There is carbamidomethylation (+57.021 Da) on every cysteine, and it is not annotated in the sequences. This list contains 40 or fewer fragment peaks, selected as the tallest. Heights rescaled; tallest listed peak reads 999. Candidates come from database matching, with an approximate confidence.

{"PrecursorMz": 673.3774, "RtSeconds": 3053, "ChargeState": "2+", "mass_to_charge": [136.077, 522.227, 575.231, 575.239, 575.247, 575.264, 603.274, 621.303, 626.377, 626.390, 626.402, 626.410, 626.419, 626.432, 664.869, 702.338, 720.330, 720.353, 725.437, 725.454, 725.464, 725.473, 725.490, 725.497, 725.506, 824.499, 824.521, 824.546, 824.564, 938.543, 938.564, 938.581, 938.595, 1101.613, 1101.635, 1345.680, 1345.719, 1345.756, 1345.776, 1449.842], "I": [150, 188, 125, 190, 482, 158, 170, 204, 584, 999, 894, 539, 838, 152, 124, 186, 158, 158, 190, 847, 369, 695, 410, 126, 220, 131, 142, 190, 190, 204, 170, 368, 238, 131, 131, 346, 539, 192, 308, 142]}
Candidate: (me2)-ESYNVVPGVVVR - 40%
Measured neutral mass: 1344.740 Da
Peak annotations:
- immonium Y, 136.08
- b4, 522.23
- b5-H2O, 603.27
- y6, 626.40
- parent-NH3^2, 664.87
- b6-H2O, 702.34
- b6, 720.35
- y7, 725.46
- y8, 824.55
- y9, 938.58
- y10, 1101.64
- parent, 1345.76

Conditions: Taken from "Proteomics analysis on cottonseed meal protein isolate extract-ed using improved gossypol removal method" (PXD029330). The sample derives from Gossypium hirsutum. Recorded for this sample: material: cottonseed meal protein isolate; treatment: gossypol removal (phosphoric acid in ethanol). Protein digestion was performed with trypsin. MS instrument: TripleTOF 6600.